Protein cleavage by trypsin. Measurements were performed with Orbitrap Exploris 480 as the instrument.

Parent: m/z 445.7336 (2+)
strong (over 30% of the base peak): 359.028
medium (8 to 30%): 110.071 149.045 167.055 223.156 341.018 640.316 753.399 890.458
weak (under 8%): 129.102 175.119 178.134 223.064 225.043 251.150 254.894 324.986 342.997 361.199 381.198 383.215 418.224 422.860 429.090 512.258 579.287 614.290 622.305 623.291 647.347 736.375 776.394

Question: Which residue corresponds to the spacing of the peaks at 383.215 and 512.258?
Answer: Subtraction gives 129.043, which matches the residue mass of glutamate (E) (129.043).

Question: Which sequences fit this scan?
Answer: HIQEAHR, very strong

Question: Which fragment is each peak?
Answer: 175.119 [y1]; 383.215 [y3]; 512.258 [y4]; 640.316 [y5]; 753.399 [y6]; 251.150 [b2]; 579.287 [b5]; 622.305 [y5-H2O]; 623.291 [y5-NH3]; 736.375 [y6-NH3]; 361.199 [b3-H2O]; 223.156 [a2]; 890.458 [precursor]; 110.071 [immonium H]

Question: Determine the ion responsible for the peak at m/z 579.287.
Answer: m/z 579.287 = b5; the first 5 residues (HIQEA), charge 1+.